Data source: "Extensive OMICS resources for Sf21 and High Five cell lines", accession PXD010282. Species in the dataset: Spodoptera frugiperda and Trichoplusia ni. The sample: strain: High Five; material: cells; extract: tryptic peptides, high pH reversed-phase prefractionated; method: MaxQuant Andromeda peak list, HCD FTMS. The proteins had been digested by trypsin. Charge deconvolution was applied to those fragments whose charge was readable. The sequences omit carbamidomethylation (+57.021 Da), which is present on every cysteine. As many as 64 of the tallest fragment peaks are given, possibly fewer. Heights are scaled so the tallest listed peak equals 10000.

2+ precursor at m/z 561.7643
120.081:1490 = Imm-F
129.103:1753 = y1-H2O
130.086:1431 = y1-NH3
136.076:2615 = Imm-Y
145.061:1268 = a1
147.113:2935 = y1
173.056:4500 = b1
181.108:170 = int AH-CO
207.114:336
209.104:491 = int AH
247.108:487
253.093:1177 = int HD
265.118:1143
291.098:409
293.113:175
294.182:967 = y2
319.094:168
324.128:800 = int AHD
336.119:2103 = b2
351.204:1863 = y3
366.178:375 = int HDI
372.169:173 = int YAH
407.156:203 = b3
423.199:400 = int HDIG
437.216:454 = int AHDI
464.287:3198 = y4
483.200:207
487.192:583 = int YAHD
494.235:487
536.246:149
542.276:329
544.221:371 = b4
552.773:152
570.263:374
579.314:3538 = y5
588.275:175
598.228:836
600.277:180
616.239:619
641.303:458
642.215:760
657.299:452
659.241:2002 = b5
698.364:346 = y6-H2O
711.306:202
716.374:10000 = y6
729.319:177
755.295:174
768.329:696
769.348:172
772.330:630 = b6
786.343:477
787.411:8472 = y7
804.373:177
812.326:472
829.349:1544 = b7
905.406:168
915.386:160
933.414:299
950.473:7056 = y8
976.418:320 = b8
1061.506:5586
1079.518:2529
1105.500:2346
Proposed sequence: (+43.01)-EYAHDIGFK - fairly confident, 90%
Matched intensity: 75%
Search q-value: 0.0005
Taxon: Spodoptera frugiperda
Observed mass: 1121.514 Da
Residues whose order the peaks leave open: none